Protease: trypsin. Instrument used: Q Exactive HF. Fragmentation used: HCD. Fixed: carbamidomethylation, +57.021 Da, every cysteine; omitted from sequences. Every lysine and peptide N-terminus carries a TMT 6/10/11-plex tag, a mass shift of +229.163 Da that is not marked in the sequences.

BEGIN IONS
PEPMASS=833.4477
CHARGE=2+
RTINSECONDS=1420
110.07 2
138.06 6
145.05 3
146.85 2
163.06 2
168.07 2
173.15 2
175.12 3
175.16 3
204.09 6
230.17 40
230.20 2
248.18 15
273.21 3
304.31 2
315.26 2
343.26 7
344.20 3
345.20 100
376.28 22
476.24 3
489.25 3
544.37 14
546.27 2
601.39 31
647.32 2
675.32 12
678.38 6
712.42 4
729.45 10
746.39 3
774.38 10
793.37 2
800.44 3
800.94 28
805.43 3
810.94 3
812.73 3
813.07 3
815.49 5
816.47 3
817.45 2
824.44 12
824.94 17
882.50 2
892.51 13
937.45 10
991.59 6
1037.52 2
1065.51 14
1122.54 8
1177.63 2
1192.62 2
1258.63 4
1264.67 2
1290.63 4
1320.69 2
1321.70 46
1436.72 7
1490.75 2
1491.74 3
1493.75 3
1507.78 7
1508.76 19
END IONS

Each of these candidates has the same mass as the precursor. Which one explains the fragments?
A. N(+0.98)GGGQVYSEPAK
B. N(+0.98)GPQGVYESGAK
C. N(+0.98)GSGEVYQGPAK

C - N(+0.98)GSGEVYQGPAK. Totals of matched b and y ions: 7 for A, 5 for B and 18 for C.

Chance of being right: 0.99
Fragment annotation:
intact tag: 230.17
b1: 345.20
y1: 376.28
b3: 489.25
y3: 544.37
b4: 546.27
y4: 601.39
a5: 647.32
b5: 675.32
y5-NH3: 712.42
y5: 729.45
a6: 746.39
b6: 774.38
precursor-H2O^2: 824.44
precursor-NH3^2: 824.94
y6: 892.51
b7: 937.45
y7: 991.59
a8: 1037.52
b8: 1065.51
b9: 1122.54
y9: 1177.63
y10: 1264.67
b11: 1290.63
y11: 1321.70